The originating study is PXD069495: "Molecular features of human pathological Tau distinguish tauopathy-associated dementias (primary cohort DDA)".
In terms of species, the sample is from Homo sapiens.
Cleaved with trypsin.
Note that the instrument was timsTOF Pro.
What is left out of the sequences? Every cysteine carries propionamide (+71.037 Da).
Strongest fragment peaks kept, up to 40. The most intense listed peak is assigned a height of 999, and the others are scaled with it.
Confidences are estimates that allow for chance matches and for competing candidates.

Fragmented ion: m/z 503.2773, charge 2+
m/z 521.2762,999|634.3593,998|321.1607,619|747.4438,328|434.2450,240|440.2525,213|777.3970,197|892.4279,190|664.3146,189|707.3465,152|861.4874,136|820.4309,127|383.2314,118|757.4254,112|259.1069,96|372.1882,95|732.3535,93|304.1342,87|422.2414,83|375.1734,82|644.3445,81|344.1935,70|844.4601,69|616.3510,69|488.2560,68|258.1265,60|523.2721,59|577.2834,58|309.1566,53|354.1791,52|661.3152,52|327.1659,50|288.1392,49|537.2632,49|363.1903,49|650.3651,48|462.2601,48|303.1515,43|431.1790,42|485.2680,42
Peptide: GSNLLSICK
Confidence: 99%
Bonds covered: 6 of 8
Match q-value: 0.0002
Organism: Homo sapiens
Observed mass: 1004.540 Da
Interpreted peaks:
m/z 521.2762,999 y4|634.3593,998 y5|321.1607,619 y2|747.4438,328 y6|434.2450,240 y3|440.2525,213 ?|777.3970,197 ?|892.4279,190 ?|664.3146,189 ?|707.3465,152 ?|861.4874,136 y7|820.4309,127 ?|383.2314,118 ?|757.4254,112 ?|259.1069,96 b3|372.1882,95 b4|732.3535,93 ?|304.1342,87 y2-NH3|422.2414,83 y7-H2O++|375.1734,82 ?|644.3445,81 ?|344.1935,70 a4|844.4601,69 y7-NH3|616.3510,69 y5-H2O|488.2560,68 int(LSIC)|258.1265,60 ?|523.2721,59 ?|577.2834,58 ?|309.1566,53 ?|354.1791,52 b4-H2O|661.3152,52 ?|327.1659,50 ?|288.1392,49 int(IC)|537.2632,49 ?|363.1903,49 ?|650.3651,48 ?|462.2601,48 ?|303.1515,43 y2-H2O|431.1790,42 ?|485.2680,42 b5